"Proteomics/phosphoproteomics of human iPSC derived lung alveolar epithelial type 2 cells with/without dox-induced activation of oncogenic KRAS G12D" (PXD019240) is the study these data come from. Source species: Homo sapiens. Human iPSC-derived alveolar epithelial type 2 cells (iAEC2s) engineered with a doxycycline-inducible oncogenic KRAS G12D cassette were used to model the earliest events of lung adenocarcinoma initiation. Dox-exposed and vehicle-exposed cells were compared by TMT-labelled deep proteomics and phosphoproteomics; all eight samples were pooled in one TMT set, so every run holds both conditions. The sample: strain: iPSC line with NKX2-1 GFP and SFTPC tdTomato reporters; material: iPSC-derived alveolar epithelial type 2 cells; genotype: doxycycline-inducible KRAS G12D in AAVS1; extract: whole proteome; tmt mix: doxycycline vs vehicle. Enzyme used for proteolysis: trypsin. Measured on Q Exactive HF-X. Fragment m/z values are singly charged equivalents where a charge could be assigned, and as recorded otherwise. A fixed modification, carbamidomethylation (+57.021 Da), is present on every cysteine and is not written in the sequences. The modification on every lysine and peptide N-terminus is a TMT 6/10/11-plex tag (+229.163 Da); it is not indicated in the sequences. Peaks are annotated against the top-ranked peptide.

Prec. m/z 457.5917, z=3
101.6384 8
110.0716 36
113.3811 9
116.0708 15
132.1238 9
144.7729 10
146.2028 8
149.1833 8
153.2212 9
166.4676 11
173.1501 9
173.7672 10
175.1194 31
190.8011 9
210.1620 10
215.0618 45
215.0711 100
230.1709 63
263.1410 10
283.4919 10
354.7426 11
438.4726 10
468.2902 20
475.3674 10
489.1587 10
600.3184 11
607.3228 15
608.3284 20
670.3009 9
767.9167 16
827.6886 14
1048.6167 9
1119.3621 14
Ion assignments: y1 175.1194, tag ion 230.1709, b4++ 468.2902, y5 670.3009
Suggested sequence: NKFSTCR - very likely, 90%
Precursor error: -0.7 ppm
Explained intensity: 21%
Taxon: Homo sapiens
Measured neutral mass: 1369.753 Da
Order not fixed by the main ion series: N1-K2, F3-S4, T5-C6